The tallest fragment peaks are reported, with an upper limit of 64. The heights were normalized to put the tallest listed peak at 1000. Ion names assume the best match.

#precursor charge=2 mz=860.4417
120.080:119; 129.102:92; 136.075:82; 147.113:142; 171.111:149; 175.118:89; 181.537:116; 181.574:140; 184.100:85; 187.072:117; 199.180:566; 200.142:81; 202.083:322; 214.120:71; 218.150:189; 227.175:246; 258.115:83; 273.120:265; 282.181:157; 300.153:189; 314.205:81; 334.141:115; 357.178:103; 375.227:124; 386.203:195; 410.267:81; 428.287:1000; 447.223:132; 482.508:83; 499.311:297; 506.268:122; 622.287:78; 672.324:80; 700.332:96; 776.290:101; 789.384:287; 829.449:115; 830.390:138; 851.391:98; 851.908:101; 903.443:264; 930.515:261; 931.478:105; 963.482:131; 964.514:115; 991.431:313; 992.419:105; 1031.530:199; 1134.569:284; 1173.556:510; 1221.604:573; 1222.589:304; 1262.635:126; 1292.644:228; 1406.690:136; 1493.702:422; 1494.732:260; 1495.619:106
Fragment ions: y1 147.113, y2 218.150, y4 428.287, y8 829.449, y9 930.515, y11 1134.569, y12 1221.604, y13 1292.644, y14 1406.690, y15 1493.702, b2 227.175, b3 314.205, y1-H2O 129.102, a2 199.180, internal SNA 273.120, internal LAP 282.181, internal ISNA 386.203
Peptide: IISNASCTTNCLAPLAK
ID confidence: almost certain, 99%
Molecular formula: C72H126N20O24S2; Calculated monoisotopic mass: 1718.8695 Da; Precursor mass error: -0.4 ppm; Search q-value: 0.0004; Species: Homo sapiens; Measured neutral mass: 1718.869 Da; Order taken from the database: C7-T8, N10-A13, P14-L15

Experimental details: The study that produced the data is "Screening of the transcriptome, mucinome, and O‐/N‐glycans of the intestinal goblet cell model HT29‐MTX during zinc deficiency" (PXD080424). Sample: Homo sapiens. Peptides were produced with trypsin as the protease. The instrument in this experiment was Orbitrap Eclipse; ions were fragmented by HCD.